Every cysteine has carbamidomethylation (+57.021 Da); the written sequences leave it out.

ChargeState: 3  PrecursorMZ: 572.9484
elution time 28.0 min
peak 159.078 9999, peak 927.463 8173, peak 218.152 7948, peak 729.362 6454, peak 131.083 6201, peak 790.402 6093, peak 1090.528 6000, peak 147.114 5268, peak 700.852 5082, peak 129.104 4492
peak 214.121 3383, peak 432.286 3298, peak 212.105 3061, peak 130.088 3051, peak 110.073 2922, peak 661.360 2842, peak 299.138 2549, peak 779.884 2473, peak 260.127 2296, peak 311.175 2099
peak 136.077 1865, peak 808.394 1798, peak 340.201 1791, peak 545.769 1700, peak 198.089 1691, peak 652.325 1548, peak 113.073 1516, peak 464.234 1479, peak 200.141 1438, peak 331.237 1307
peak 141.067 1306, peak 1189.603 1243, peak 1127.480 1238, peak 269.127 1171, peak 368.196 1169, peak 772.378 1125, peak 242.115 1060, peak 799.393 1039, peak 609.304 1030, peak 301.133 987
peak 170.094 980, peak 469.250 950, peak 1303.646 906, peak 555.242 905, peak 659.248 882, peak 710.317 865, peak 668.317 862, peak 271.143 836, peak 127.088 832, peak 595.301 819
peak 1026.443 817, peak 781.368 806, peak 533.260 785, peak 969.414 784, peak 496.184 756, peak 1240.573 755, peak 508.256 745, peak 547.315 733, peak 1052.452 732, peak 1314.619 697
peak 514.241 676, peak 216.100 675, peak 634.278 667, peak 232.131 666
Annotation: 147.11 [y1+ +K] | 218.15 [y2+ +A] | 331.24 [y3+ +I] | 432.29 [y4+ +T] | 547.32 [y5+ +D] | 661.36 [y6+ +N] | 790.40 [y7+ +E] | 927.46 [y8+ +H] | 464.23 [y8++] | 1090.53 [y9+ +Y] | 545.77 [y9++] | 1189.60 [y10+ +V] | 595.30 [y10++] | 1303.65 [y11+ +N] | 652.33 [y11++] | 700.85 [y12++ +P] | 729.36 [y13++ +G] | 779.88 [y14++ +T] | 808.39 [y15++ +G] | 159.08 [b2+ +TG] | 260.13 [b3+ +T] | 129.10 [y1-H2O+] | 130.09 [y1-NH3+] | 200.14 [y2-H2O+] | 799.39 [y15-H2O++] | 141.07 [b2-H2O+] | 242.12 [b3-H2O+] | 299.14 [b4-H2O+] | 609.30 [b7-H2O+] | 772.38 [b8-H2O+] | 634.28 [b12-H2O++] | 131.08 [a2+] | 232.13 [a3+] | 198.09 [int. GTG-H2O] | 212.11 [int. PN] | 214.12 [int. NV] | 216.10 [int. GTG] | 269.13 [int. GPN] | 301.13 [int. YH] | 311.18 [int. PNV] | 368.20 [int. GPNV] | 496.18 [int. HEND] | 110.07 [immonium H] | 136.08 [immonium Y]
Match: TGTGPNVYHENDTIAK 0.99
Formula: C73H113N21O27 | Explained intensity: 87% | Backbone bonds with an ion: 15 of 15 | From protein: Vacuolar protein sorting-associated protein 26B (VPS26B, Q4G0F5) | Residues: 215-230 | Measured neutral mass: 1715.823 Da | Residues the ladder does not order: none

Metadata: The sample under study is from Homo sapiens. Fragmentation = HCD.